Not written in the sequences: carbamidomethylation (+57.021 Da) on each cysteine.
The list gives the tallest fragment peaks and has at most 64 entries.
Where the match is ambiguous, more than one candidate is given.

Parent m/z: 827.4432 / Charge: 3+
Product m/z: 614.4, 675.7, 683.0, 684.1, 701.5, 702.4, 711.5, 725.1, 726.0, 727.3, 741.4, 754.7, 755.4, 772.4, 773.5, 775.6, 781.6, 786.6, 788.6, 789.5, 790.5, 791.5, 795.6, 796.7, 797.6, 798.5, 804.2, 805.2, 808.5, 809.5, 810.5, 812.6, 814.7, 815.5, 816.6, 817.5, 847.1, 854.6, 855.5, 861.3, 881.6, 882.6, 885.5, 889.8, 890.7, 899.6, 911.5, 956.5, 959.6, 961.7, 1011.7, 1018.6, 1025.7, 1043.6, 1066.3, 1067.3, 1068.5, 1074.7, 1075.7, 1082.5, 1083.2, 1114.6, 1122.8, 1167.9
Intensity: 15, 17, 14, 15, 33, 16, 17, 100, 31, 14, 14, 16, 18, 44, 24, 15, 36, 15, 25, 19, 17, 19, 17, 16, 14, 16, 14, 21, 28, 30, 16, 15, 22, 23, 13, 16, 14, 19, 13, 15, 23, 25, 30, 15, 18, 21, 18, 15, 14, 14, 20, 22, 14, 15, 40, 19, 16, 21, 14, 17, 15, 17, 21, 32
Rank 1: no confident match
Observed mass: 2479.308 Da

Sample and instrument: Protease used: trypsin. Measured on LTQ Orbitrap Velos. Expect fragment mass errors of up to 0.5 m/z.